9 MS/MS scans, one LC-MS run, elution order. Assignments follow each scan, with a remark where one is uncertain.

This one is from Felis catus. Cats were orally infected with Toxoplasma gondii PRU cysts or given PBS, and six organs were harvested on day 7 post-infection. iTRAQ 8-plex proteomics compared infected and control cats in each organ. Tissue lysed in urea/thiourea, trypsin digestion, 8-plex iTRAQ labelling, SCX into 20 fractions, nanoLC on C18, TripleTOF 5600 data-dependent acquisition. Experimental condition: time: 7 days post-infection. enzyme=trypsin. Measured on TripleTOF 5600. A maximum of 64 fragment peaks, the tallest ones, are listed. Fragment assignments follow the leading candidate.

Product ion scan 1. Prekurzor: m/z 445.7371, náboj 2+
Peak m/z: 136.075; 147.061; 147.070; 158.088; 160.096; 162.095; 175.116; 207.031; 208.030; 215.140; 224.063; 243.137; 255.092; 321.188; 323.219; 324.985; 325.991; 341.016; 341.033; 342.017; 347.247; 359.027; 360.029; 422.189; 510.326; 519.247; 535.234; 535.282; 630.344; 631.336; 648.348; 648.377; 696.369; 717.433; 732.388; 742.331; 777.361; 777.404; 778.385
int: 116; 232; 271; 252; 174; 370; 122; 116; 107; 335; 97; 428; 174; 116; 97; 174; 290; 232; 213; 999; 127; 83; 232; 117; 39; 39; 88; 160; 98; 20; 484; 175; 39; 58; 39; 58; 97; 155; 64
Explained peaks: none
Call: no reliable match

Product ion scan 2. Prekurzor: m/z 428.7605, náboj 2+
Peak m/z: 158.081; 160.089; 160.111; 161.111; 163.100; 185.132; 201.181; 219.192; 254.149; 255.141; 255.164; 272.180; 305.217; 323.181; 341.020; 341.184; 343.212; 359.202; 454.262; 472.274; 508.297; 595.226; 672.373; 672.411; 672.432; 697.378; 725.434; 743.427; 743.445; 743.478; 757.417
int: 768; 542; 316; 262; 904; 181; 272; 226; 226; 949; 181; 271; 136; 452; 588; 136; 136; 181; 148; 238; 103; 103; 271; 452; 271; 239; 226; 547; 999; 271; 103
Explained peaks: none
Call: no peptide assigned

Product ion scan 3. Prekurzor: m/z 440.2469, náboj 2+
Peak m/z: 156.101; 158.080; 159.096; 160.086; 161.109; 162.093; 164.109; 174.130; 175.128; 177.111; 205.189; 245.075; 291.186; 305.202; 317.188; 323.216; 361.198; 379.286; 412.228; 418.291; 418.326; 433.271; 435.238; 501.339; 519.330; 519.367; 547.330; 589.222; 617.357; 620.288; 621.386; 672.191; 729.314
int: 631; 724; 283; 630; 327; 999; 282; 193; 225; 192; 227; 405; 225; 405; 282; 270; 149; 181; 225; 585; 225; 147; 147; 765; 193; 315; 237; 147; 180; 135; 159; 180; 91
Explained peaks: none
Call: no peptide assigned

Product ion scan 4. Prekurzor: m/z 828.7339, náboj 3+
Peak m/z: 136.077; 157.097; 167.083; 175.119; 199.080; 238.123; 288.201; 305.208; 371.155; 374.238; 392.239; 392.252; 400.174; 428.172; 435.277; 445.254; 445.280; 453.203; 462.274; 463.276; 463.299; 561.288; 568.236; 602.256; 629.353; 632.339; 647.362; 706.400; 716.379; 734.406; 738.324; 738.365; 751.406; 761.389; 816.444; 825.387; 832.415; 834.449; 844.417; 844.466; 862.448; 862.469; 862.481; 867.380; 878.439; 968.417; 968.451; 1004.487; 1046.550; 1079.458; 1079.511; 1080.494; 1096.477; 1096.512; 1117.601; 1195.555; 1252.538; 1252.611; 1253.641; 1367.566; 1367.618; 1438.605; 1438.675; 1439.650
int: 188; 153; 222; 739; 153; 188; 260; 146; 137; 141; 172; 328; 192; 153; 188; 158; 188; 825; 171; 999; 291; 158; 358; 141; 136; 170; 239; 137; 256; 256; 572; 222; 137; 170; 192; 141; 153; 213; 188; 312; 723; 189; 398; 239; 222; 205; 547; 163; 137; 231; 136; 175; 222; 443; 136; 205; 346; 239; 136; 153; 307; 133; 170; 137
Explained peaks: none
Call: unassigned

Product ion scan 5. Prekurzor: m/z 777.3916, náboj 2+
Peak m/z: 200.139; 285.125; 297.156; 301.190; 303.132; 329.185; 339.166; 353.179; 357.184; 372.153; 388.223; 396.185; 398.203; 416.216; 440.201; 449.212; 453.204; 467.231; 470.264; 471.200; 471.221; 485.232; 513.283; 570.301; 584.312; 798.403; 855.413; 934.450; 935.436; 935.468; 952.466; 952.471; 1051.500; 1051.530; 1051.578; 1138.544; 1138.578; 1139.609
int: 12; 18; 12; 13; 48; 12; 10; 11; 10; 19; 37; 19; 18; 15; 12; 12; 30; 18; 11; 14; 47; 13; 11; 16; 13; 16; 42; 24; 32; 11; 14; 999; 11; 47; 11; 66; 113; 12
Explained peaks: {"1051.530": "y12", "1138.544": "y13", "303.132": "b2", "416.216": "b3", "285.125": "b2-H2O", "398.203": "b3-H2O", "935.468": "b10-H2O", "388.223": "a3"}
Call: [Acetyl]-M[Oxidation]LLSGAPPAGSGPGQR
Conf.: 50%
Alternative assignments: something else (50%)

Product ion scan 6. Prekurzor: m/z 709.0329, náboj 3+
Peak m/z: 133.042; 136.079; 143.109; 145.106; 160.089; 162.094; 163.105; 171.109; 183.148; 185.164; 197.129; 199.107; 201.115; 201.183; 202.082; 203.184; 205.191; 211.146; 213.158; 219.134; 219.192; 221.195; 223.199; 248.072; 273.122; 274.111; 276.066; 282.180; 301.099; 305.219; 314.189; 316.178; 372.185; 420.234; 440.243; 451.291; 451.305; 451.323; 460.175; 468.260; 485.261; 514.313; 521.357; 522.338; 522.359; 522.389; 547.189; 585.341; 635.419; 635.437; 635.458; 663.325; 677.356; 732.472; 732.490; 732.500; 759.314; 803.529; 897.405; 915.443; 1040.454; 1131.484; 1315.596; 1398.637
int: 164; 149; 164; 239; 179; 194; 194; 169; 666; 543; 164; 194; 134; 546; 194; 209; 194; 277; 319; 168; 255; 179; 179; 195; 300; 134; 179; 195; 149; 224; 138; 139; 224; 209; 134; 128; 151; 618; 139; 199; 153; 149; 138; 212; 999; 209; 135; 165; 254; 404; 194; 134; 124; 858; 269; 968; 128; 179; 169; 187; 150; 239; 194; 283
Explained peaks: none
Call: no confident match

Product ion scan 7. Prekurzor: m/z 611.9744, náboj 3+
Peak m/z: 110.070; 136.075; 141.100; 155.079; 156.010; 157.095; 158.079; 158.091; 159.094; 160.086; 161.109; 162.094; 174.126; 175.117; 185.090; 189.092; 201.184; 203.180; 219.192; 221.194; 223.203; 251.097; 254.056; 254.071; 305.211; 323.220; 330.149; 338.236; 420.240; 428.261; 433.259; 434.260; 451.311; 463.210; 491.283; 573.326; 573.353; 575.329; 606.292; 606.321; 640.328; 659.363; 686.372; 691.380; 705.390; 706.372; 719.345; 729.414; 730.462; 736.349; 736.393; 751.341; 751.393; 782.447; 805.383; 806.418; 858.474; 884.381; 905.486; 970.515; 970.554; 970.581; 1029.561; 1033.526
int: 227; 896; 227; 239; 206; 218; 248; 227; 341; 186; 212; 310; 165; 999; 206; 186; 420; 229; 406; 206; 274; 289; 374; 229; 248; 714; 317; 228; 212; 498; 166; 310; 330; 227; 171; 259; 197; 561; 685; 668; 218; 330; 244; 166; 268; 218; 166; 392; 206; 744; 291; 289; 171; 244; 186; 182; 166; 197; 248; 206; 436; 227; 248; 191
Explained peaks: none
Call: none found

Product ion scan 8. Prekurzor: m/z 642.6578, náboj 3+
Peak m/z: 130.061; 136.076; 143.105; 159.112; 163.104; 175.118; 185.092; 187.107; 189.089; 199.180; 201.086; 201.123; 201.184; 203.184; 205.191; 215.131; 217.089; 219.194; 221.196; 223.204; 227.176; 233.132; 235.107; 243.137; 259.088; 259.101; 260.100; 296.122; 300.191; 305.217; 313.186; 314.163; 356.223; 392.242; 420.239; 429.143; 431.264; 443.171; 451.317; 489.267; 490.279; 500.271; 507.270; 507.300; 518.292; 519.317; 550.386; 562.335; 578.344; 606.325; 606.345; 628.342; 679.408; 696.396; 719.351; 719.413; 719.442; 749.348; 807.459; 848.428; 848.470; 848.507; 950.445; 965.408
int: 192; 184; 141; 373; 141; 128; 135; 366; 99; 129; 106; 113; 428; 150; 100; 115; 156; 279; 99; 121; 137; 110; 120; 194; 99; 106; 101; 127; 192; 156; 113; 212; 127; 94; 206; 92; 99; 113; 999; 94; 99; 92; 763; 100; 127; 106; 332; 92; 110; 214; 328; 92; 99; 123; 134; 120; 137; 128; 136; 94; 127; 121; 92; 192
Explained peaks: none
Call: none found

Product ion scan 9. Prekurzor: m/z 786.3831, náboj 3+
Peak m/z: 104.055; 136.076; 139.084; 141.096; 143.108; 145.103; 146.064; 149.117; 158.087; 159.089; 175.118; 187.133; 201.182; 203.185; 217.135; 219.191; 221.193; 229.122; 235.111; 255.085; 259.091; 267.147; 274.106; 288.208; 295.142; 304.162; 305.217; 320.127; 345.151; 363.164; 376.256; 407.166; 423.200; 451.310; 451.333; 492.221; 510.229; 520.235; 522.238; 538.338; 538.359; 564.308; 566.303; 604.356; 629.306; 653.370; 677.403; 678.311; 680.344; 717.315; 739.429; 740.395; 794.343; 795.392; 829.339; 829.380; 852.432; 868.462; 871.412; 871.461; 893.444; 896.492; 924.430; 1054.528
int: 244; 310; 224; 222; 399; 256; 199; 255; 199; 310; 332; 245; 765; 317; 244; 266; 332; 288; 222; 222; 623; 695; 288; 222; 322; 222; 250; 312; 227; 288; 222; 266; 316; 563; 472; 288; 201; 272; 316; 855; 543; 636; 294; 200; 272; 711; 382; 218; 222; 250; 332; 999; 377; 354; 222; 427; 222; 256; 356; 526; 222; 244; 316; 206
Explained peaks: none
Call: none found